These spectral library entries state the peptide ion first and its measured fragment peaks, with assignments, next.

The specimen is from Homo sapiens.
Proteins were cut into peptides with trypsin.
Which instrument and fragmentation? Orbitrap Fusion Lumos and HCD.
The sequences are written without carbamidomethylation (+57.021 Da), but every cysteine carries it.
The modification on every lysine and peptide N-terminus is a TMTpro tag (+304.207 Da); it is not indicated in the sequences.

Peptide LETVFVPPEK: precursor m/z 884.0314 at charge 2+
{774.4682, 999} = y4
{894.5261, 408} = b5
{993.5941, 347} = b6
{178.4103, 188}
{747.4578, 184} = b4
{648.3892, 142} = b3
{677.4155, 112} = y3
{418.2987, 108} = b1
{451.3202, 102} = y1
{547.3416, 90} = b2
{873.5366, 65} = y5
{230.1700, 63}
{667.3379, 53}
{305.2143, 52} = tag ion
{178.4037, 50}
{866.5308, 46} = a5
{965.5995, 45} = a6
{729.4470, 36} = b4-H2O
{1020.6057, 34} = y6
{773.4656, 33}
{719.4633, 30} = a4
{390.3042, 29} = a1
{619.3508, 27}
{580.3633, 27} = y2
{1612.9398, 25}
{323.2250, 24}
{508.3423, 24}
{618.3467, 23}
{614.3320, 22}
{388.2879, 21}
{110.0713, 20}
{756.4573, 20} = y4-H2O
{946.4950, 20}
{1611.9395, 19}
{120.0808, 19} = immonium F
{233.1801, 18}
{964.5039, 18}
{613.3302, 17}
{594.9025, 17}
{1606.9205, 17}
{545.3058, 17}
{630.3782, 17} = b3-H2O
{166.0531, 16}
{1609.9285, 16}
{1605.9218, 16}
{237.0902, 15}
{703.4321, 14}
{617.3431, 14}
{992.5919, 13}
{877.4755, 13}
{847.5119, 13}
{387.7377, 13}
{737.5165, 13}
{644.4373, 12}
{519.3459, 12} = a2
{865.4956, 12}
{975.5840, 11} = b6-H2O
{875.0184, 11} = prec-H2O(2+)
{1119.6742, 11} = y7
{559.3839, 11}
{620.3938, 11} = a3
{849.4775, 10}
{876.5120, 10} = b5-H2O
Reliability: confident, 99%

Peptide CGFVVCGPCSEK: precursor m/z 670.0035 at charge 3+
{178.4061, 999}
{768.4037, 483} = b4
{867.4717, 271} = b5
{178.4128, 262}
{667.3952, 259} = y3
{451.3203, 211} = y1
{462.7426, 168} = y5(2+)
{580.3629, 145} = y2
{981.4993, 129} = y6
{522.2672, 115} = b2
{827.4249, 94} = y4
{1027.5031, 92} = b6
{924.4775, 88} = y5
{1084.5225, 76} = b7
{1141.5298, 72} = y7
{1821.7024, 69}
{315.1121, 67} = int CGP
{740.4078, 65} = a4
{641.3407, 54} = a3
{491.2536, 46} = y6(2+)
{258.0907, 45} = int PC
{120.0808, 45} = immonium F
{230.0956, 41} = int PC-CO
{384.7059, 39}
{465.2454, 38} = b1
{538.3528, 36}
{115.0867, 32}
{571.2680, 31} = y7(2+)
{993.5172, 28}
{936.4949, 25}
{999.5065, 25} = a6
{839.4794, 24} = a5
{230.1699, 24}
{929.4105, 23}
{447.1483, 22}
{218.0592, 22} = int CG
{348.2174, 22}
{226.1180, 20}
{199.7889, 20}
{649.3839, 20} = y3-H2O
{305.2143, 19} = tag ion
{414.2164, 18} = y4(2+)
{609.3884, 18}
{228.8064, 17}
{655.4170, 17}
{661.4207, 16}
{233.1797, 16}
{668.3354, 16}
{155.0815, 16} = int GP
{1105.2238, 15}
{311.9643, 15}
{325.7521, 15}
{332.1373, 15}
{345.1225, 15} = int PCS
{384.1330, 15}
{217.5642, 15}
{297.6584, 14}
{410.8326, 14}
{230.4483, 14}
{297.1022, 14}
{287.1163, 14}
{321.1746, 14}
{368.0865, 14}
{440.6721, 14}
{215.8306, 13}
{153.8082, 12}
{474.1650, 12} = int PCSE
{375.1714, 12}
{256.7493, 12}
{167.1510, 11}
{146.0957, 11}
{149.9271, 11}
{118.6360, 10}
{117.6098, 10}
Reliability: confident, 99%

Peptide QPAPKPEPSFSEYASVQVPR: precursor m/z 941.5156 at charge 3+
{1692.8226, 999} = y15
{433.2734, 932} = b1
{1466.7283, 878} = y13
{1195.6385, 730} = y19(2+)
{1111.5930, 708} = y17(2+)
{565.8633, 469} = b5(2+)
{1331.7051, 457}
{678.9112, 454} = b7(2+)
{601.3636, 324} = b3
{178.4049, 235}
{178.4116, 223}
{1331.2059, 209}
{698.4530, 201} = int PAPK
{1135.5747, 170} = y10
{405.2784, 160} = a1
{919.5001, 155} = y8
{272.1716, 155} = y2
{530.3629, 124} = int PK
{305.2144, 117} = tag ion
{230.1700, 117}
{461.3047, 106}
{952.5250, 102} = b12(2+)
{924.5485, 98} = int PAPKPE
{1282.6439, 95} = y11
{685.3992, 92} = y6
{935.5137, 84} = prec-H2O(3+)
{573.3690, 83} = a3
{1048.5421, 78} = y9
{255.1451, 76} = y2-NH3
{756.4462, 72}
{388.2880, 72}
{1369.6759, 69} = y12
{1251.1586, 67}
{499.2988, 65} = y4
{664.9138, 62}
{1069.5767, 61} = b14(2+)
{975.6006, 61}
{1330.7078, 58}
{551.8660, 57}
{1595.7701, 56} = y14
{797.4288, 55} = y19(3+)
{432.2707, 51}
{1147.1095, 49} = y18(2+)
{565.3621, 49}
{970.5821, 48}
{598.3677, 47} = y5
{371.2400, 47} = y3
{1118.5778, 46}
{1322.6963, 46}
{1674.8146, 45} = y15-H2O
{670.4578, 45}
{1297.1890, 42}
{1259.6696, 42}
{232.1767, 42}
{770.9538, 42} = b9(2+)
{1034.0479, 40} = b13(2+)
{733.8688, 40} = y13(2+)
{969.5841, 40}
{1130.7172, 39} = b5
{175.1187, 38} = y1
{322.2411, 37}
{830.4907, 37}
{715.4440, 36}
{1448.7167, 35} = y13-H2O
{973.5916, 35}
{1102.5898, 33} = y17-H2O(2+)
{1117.5751, 33}
{530.3272, 33} = b2
{1031.5259, 32} = y9-NH3
{1186.6331, 32} = y19-H2O(2+)
{844.4885, 32} = b10(2+)
{678.4117, 31}
{1115.0703, 30}
{1201.6964, 30}
{1104.0851, 30} = b15-H2O(2+)
{502.3675, 30} = int PK-CO
{188.0891, 30}
{1033.5343, 29}
{1822.1471, 27}
{162.9678, 27}
{1226.6580, 26} = b17(2+)
{1063.0642, 23} = y16(2+)
{467.2417, 22}
{888.0062, 22} = b11(2+)
{227.1026, 22} = int PE
{1295.6898, 21}
{1111.0900, 21}
{123.5089, 21}
{601.3999, 21} = int APK
{188.2005, 19}
{600.3613, 18}
{1103.5555, 18}
{1020.0601, 18}
{141.1023, 18}
{1195.1331, 17}
{846.9148, 17} = y15(2+)
{727.4370, 17} = b8(2+)
{147.9653, 17}
{1197.6786, 17}
{1162.6260, 16} = b16(2+)
Reliability: confident, 99%